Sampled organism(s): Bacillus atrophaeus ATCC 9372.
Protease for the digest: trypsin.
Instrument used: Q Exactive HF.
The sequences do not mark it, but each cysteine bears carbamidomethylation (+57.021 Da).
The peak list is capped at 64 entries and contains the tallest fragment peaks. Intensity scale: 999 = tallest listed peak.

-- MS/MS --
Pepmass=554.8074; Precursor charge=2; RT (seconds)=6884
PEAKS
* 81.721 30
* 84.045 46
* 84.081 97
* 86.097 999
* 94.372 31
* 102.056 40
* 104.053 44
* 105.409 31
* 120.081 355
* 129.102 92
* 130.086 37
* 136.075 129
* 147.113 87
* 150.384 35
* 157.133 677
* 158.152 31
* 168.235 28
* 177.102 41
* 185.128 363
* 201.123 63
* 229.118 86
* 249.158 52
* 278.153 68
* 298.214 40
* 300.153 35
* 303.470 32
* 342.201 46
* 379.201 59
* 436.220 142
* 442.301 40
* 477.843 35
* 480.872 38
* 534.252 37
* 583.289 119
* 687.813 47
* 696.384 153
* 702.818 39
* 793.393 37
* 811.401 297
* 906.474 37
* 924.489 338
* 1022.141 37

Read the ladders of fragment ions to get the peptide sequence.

Precursor m/z 554.8074 at 2+ works out to 1107.600 Da neutral mass.

y series, read from the C-terminus, starting from water plus a proton (19.018):
y1 147.113: +128.095 = K
y2 278.153: +131.040 = M
y3 379.201: +101.048 = T
y4 436.220: +57.019 = G
y5 583.289: +147.069 = F
y6 696.384: +113.095 = L/I
y7 811.401: +115.017 = D
y8 924.489: +113.088 = L/I
The gap from the last y ion to the whole peptide (MH+) is 184.12, which corresponds to perhaps A + L/I (order unknown)

b series (read from the N-terminus; start 1.007, a proton):
b2 185.128: +184.121 = perhaps A + L/I (order unknown)
b3 298.214: +113.086 = L/I

Reading, N- to C-terminus: {184.121}LDLFGTMK (unresolved stretches are given as masses). Read L as L or I.

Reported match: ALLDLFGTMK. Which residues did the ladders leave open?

The gap of 184.121 is AL, calculated 184.121.
The whole peptide comes to 1107.600 Da, against 1107.600 measured.

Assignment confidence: 0.99
Annotation:
| m/z | ion |
|---|---|
| 147.113 | y1 |
| 278.153 | y2 |
| 379.201 | y3 |
| 436.220 | y4 |
| 583.289 | y5 |
| 696.384 | y6 |
| 811.401 | y7 |
| 924.489 | y8 |
| 185.128 | b2 |
| 298.214 | b3 |
| 129.102 | y1-18 |
| 130.086 | y1-17 |
| 793.393 | y7-18 |
| 906.474 | y8-18 |
| 157.133 | a2 |
| 201.123 | internal-LD-28 |
| 229.118 | internal-LD |
| 342.201 | internal-LLD |
| 84.081 | Imm-K-17 |
| 86.097 | Imm-L/I |
| 104.053 | Imm-M |
| 120.081 | Imm-F |